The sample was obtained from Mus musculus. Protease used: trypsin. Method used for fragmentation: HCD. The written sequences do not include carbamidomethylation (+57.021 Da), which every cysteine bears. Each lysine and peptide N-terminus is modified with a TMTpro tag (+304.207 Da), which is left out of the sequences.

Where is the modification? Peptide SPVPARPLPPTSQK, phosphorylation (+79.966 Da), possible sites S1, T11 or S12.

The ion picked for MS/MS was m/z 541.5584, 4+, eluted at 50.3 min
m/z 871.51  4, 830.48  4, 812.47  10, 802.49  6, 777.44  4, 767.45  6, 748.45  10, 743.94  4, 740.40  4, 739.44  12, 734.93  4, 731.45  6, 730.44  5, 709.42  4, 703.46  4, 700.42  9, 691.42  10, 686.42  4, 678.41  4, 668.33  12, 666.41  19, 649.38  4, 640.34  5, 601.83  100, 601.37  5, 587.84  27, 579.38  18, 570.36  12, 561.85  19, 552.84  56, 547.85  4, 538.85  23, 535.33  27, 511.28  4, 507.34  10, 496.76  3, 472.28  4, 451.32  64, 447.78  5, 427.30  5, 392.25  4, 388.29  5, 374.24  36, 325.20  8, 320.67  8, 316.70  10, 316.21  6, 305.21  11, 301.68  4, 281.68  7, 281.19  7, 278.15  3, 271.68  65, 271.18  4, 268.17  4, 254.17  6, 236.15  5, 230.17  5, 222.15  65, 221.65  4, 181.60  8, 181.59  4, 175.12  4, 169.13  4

The site of modification is S1; the peptide is S(+79.97)PVPARPLPPTSQK. A fit to b8²⁺ at 601.83, b3 at 668.33 and y11²⁺ at 748.45 is obtained with S1 and not with T11. The ions b8²⁺ at 601.83, y3 at 666.41 and b3 at 668.33 fit S1 and not S12.

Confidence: 99%
Fragment matches:
281.68 y2-NH3²⁺
305.21 intact tag
325.20 y3-NH3²⁺
447.78 b6-H3PO4²⁺
451.32 y1
472.28 y6-H2O²⁺
496.76 b6²⁺
535.33 internal-PARPL
552.84 b8-H3PO4²⁺
570.36 b3-H3PO4
579.38 y2
601.37 b9-H3PO4²⁺
601.83 b8²⁺
640.34 a3
649.38 y3-NH3
666.41 y3
668.33 b3
700.42 b11-H3PO4²⁺
739.44 y11-H2O²⁺
740.40 b11-H2O²⁺
743.94 b12-H3PO4²⁺
748.45 y11²⁺
767.45 y4